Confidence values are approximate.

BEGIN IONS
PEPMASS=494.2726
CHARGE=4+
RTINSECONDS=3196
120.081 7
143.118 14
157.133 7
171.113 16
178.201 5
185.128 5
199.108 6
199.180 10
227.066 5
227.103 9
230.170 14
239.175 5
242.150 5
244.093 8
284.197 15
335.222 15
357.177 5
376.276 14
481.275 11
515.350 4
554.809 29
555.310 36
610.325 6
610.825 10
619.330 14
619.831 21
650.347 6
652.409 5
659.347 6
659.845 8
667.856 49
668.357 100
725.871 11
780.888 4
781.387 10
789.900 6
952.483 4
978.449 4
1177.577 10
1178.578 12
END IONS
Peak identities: 376.28 = y1 | 335.22 = y3²⁺ | 481.28 = y5²⁺ | 554.81 = y6²⁺ | 619.33 = y7²⁺ | 667.86 = y8²⁺ | 171.11 = b2 | 284.20 = b3 | 515.35 = y2-NH3 | 652.41 = y3-NH3 | 610.33 = y7-H2O²⁺ | 659.35 = y8-NH3²⁺ | 780.89 = y10-NH3²⁺ | 143.12 = a2 | 157.13 = int. AL-CO | 185.13 = int. AL | 199.11 = int. PE-CO | 227.10 = int. PE | 242.15 = int. LQ | 244.09 = int. QD | 357.18 = int. LQD | 120.08 = imm(F) | 230.17 = intact tag | 555.31 = y6²⁺ iso1 | 619.83 = y7²⁺ iso1 | 659.85 = y8-NH3²⁺ iso1
Suggested sequence: VALLQDPEFYEHRK(tmt) - high
Modifications: a TMT 6/10/11-plex tag on K14; Cleavages seen: 8 of 13; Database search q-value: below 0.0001; Observed mass: 1973.061 Da; Order not fixed by the main ion series: V1-A2, L4-D6, Y10-E11, H12-R13

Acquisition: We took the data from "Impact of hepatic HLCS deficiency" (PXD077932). The material is from Mus musculus. Experimental condition: run type: fraction series; material: liver; genotype: Hlcs floxed; time: 24 h fasted; tmt mix: eGFP-injected control and iCre-injected Hlcs liver knockout; fraction: 15. Protease: trypsin. MS instrument: Orbitrap Fusion Lumos | fragmentation: HCD.